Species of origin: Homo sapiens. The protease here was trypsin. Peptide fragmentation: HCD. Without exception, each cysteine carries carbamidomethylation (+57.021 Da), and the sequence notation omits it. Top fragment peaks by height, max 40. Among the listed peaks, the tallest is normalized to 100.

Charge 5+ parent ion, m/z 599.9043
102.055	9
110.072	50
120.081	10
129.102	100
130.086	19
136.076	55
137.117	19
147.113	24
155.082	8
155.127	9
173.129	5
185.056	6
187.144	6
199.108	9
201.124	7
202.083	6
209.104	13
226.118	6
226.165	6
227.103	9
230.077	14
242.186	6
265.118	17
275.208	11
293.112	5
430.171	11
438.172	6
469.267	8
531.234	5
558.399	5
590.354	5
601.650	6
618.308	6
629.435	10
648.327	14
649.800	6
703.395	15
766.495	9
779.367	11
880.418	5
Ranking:
1) YEHANDDKSSLKSDPEGENIHAGLLKK, fairly high
Mods: none; Chemical formula: C128H203N37O46; Precursor mass error: +5.6 ppm; Intensity explained: 77%; Bonds covered: 8 of 26; From protein: Pyridoxal-dependent decarboxylase domain-containing protein 1 (PDXDC1, Q6P996); Protein's organism: Homo sapiens; Stretches of unproven order: Y1-E2, A4-D14, P15-I20, G23-L25
Explained peaks:
102.055	9 = immonium E
110.072	50 = immonium H
120.081	10 = n/a
129.102	100 = y1-H2O
130.086	19 = y1-NH3
136.076	55 = immonium Y
137.117	19 = n/a
147.113	24 = y1
155.082	8 = n/a
155.127	9 = n/a
173.129	5 = internal SL-CO
185.056	6 = n/a
187.144	6 = n/a
199.108	9 = internal PE-CO
201.124	7 = internal SL
202.083	6 = internal ND-CO
209.104	13 = internal HA
226.118	6 = n/a
226.165	6 = n/a
227.103	9 = internal PE
230.077	14 = internal ND
242.186	6 = internal LK
265.118	17 = a2
275.208	11 = y2
293.112	5 = b2
430.171	11 = b3
438.172	6 = internal HAND
469.267	8 = y13(3+)
531.234	5 = n/a
558.399	5 = y5
590.354	5 = n/a
601.650	6 = n/a
618.308	6 = n/a
629.435	10 = y6
648.327	14 = n/a
649.800	6 = n/a
703.395	15 = y13(2+)
766.495	9 = y7
779.367	11 = n/a
880.418	5 = n/a